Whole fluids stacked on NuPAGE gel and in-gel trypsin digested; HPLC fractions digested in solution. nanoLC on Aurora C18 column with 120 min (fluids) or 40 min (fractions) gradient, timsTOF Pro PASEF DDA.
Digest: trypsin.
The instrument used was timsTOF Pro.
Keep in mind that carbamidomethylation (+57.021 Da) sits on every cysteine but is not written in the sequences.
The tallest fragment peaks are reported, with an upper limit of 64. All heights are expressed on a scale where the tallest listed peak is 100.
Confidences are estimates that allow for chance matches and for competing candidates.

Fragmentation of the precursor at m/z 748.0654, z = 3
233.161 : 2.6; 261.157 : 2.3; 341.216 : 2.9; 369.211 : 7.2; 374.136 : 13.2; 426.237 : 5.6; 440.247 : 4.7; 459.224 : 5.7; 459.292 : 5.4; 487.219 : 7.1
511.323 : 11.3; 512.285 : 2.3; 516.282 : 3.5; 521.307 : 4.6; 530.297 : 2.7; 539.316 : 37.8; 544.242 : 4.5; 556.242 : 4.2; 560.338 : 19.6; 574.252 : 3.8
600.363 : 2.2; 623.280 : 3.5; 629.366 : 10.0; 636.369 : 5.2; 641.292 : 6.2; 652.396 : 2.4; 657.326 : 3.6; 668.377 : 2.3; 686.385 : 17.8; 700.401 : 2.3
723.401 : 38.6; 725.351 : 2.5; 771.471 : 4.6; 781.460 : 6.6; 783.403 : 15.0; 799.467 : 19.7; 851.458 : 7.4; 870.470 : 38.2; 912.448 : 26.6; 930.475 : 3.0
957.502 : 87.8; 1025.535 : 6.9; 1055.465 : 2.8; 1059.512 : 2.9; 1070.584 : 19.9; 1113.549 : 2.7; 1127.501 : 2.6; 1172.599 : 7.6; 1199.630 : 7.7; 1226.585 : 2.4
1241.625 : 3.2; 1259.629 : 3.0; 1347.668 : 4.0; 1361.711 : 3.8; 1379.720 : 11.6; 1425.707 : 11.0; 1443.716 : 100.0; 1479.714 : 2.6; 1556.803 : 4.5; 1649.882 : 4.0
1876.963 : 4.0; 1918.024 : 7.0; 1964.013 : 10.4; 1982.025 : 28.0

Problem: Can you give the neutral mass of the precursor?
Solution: Computed: 2241.174 Da. Method: (m/z − 1.00728) × 3.

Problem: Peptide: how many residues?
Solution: A total of 21 residues.

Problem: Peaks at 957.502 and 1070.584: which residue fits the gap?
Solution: The gap equals 113.082 and corresponds to leucine or isoleucine (L/I), which has a residue mass of 113.084.

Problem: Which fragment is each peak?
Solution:
459.292 → y5
560.338 → y6
723.401 → y7
870.470 → y8
957.502 → y9
1070.584 → y10
1199.630 → y11
1443.716 → y13
1556.803 → y14
1982.025 → y19
261.157 → b2
530.297 → b5
629.366 → b6
686.385 → b7
799.467 → b8
1172.599 → b11
1379.720 → y13-64
1425.707 → y13-18
1918.024 → y19-64
1964.013 → y19-18
512.285 → b5-18
668.377 → b7-18
781.460 → b8-18
233.161 → a2
771.471 → a8
341.216 → AVGL internal
369.211 → PTAV internal
374.136 → PM[+15.9949]E internal
426.237 → PTAVG internal
487.219 → LPM[+15.9949]E internal
539.316 → PTAVGL internal
574.252 → PM[+15.9949]ELS internal

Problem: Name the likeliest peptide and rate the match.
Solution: IFPTAVGLPM[+15.9949]ELSFYTAAVAK (prob. 99%)

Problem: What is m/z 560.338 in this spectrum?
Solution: m/z 560.338 corresponds to y6, i.e. the last 6 residues (TAAVAK), charge 1+.

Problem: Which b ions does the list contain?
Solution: b2, b5, b6, b7, b8 and b11.

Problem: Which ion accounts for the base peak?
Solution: The identity of the m/z 1443.716 peak is y13: the last 13 residues (PMELSFYTAAVAK), charge 1+.